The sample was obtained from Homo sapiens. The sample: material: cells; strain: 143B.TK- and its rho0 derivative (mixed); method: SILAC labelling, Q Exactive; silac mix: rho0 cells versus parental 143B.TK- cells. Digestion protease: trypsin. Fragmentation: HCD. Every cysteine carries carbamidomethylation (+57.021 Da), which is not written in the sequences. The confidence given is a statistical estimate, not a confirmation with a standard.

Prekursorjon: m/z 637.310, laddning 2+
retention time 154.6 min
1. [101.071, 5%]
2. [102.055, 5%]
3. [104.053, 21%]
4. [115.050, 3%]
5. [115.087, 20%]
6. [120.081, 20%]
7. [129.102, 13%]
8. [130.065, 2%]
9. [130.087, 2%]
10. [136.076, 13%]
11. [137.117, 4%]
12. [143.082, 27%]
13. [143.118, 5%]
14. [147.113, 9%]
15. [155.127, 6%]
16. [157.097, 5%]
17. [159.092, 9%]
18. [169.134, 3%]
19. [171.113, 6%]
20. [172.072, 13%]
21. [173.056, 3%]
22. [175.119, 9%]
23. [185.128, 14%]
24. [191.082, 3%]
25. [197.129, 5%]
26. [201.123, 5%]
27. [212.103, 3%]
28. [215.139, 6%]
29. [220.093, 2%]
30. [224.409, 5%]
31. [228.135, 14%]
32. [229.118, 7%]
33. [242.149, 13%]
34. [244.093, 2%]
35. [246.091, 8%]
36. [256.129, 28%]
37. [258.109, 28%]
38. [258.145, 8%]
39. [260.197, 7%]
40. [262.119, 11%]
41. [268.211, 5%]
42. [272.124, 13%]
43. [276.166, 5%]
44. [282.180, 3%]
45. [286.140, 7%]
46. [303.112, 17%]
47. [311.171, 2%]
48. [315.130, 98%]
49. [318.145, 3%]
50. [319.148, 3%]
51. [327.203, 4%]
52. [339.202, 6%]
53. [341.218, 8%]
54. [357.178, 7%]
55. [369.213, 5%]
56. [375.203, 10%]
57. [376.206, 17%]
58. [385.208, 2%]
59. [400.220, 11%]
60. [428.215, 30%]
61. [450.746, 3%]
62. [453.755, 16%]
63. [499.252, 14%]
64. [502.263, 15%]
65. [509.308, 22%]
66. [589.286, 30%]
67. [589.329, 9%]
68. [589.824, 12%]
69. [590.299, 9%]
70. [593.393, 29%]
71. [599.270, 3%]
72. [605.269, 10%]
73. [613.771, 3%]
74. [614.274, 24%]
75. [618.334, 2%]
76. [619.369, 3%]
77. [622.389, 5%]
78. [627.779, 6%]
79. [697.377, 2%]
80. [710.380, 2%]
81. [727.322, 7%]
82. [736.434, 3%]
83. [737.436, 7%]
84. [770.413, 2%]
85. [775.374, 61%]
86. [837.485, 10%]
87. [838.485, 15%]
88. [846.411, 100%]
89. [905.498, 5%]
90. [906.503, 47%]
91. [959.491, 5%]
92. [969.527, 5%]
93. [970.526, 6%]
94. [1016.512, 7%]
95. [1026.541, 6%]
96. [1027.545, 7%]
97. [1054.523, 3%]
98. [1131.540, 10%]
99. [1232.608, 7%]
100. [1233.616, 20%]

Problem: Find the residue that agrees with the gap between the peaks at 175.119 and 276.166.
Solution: Difference 101.047, in line with threonine (T) (residue mass 101.048).

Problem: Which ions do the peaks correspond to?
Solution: {"y7": 846.411, "b3": 315.130, "y6": 775.374, "b4": 428.215, "b2": 258.109, "b1": 143.082, "a1": 115.087, "y4": 502.263, "internal-IA": 185.128, "b5": 499.252, "internal-GIA": 242.149, "a4": 400.220, "y10": 1131.540, "y1": 175.119, "immonium W": 159.092, "internal-DGI": 286.140, "internal-DGIA": 357.178, "y9": 1016.512, "internal-GI": 171.113, "y2": 276.166, "y8": 959.491, "immonium E": 102.055, "internal-GI-CO": 143.118, "internal-DG": 173.056}

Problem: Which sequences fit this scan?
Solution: [Carbamyl]-VDGIAWSPETR [near certain, 99%]

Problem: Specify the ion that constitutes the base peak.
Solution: The peak at m/z 846.411 is y7: the last 7 residues (AWSPETR), charge 1+.

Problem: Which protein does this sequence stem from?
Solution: Nucleoporin Nup37 (NUP37, Q8NFH4), residues 75 to 85.

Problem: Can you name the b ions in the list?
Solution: b1, b2, b3, b4 and b5.